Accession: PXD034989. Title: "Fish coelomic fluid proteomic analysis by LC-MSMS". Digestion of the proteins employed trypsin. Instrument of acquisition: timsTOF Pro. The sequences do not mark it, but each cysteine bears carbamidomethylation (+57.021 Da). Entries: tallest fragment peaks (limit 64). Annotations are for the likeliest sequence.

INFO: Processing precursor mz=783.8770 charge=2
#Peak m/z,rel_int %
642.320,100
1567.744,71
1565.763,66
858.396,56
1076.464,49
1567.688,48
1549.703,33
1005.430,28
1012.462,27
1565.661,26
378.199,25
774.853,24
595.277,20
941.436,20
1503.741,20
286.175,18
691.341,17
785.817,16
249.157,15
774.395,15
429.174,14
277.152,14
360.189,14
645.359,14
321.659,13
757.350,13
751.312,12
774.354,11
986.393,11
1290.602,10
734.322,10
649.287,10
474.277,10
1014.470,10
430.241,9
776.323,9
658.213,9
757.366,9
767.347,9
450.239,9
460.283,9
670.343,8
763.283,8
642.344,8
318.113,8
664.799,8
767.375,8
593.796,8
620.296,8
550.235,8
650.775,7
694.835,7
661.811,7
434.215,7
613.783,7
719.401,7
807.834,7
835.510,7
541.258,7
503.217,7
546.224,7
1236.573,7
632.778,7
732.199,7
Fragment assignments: 249.16: a2 | 277.15: b2 | 286.18: int(TLA) | 360.19: b3-H2O | 378.20: b3 | 430.24: y4 | 503.22: y9^2 | 595.28: y11^2 | 642.32: y6 | 645.36: b6-CH4SO | 691.34: b6-H2O | 757.35: y7 | 858.40: y8 | 941.44: y9-CH4SO | 1005.43: y9 | 1012.46: y10-CH4SO | 1076.46: y10 | 1290.60: y12
Ranked matches:
1) LYTLAM[+15.9949]TDPDAPSR (prob. 99%)
Calculated monoisotopic mass: 1565.7396 Da
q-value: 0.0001
Neutral mass: 1565.739 Da